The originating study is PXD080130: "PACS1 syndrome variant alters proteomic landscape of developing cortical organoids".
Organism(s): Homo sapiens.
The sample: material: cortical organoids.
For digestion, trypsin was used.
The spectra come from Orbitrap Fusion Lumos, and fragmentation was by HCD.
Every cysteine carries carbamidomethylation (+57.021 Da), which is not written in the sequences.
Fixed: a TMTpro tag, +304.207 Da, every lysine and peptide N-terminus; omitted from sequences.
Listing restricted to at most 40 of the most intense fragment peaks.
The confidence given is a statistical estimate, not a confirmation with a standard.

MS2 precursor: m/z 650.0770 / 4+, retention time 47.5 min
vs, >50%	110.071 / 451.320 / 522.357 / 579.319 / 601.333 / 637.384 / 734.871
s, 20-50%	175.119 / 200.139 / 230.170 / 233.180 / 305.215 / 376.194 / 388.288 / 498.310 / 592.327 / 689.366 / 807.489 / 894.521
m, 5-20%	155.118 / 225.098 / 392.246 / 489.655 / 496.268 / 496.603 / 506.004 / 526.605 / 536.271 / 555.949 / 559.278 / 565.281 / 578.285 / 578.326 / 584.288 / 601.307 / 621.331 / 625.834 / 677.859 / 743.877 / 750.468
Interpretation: SNKGCS[Phospho]EDHSGLDAK - 95%
Modifications: phosphorylation on S6 | Calculated mass: 2596.2774 Da | Precursor error: +0.6 ppm | Cleavages seen: 9 of 14 | From protein: Protein PRRC2B (PRRC2B, Q5JSZ5) | Protein positions: 1180-1194 | Species: Homo sapiens | Measured neutral mass: 2596.279 Da
Fragment annotation:
451.320  y1
522.357  y2
110.071  immonium H
637.384  y3
734.871  b8-H3PO4++
305.215  cleaved tag
807.489  y5
894.521  y6
498.310  b4++
225.098  internal HS
392.246  b1
750.468  y4
578.326  b5++